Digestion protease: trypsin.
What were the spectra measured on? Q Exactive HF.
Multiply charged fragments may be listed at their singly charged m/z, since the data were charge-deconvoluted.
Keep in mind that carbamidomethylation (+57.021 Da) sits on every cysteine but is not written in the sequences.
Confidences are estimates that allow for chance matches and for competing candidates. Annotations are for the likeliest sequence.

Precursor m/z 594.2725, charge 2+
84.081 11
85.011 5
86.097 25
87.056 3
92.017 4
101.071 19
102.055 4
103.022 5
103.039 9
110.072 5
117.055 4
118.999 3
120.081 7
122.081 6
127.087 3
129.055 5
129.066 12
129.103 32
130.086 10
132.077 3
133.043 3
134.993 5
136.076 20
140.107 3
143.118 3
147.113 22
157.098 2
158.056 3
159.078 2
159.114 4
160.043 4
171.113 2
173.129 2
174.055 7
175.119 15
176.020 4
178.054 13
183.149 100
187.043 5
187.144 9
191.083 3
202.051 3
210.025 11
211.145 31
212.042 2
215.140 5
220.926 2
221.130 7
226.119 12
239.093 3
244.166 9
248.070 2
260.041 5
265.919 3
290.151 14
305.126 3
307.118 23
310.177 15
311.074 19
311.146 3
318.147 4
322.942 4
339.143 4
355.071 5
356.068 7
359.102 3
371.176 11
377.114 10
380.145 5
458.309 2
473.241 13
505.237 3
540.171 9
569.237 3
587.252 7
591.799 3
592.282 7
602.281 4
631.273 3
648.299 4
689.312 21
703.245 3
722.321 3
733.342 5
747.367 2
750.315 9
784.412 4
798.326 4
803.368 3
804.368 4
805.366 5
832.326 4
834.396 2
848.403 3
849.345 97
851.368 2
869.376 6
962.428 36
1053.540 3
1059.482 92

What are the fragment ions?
{"84.08": "K-NH3 immonium", "86.10": "L/I immonium", "101.07": "a2", "102.06": "E immonium", "129.07": "b2", "129.10": "y1-H2O", "130.09": "y1-NH3", "133.04": "C(cam) immonium", "136.08": "Y immonium", "147.11": "y1", "183.15": "internal PI-CO", "211.15": "internal PI", "226.12": "b3", "248.07": "internal CS", "310.18": "y2", "359.10": "internal CSE-H2O", "371.18": "internal PIC", "377.11": "internal CSE", "380.15": "internal SEY", "473.24": "y3", "587.25": "internal PICSE", "602.28": "y4", "689.31": "y5", "750.32": "internal PICSEY", "832.33": "y6-NH3", "849.35": "y6", "962.43": "y7", "1059.48": "y8"}

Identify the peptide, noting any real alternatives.
GAPICSEYYK 0.99

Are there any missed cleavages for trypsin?
No missed sites.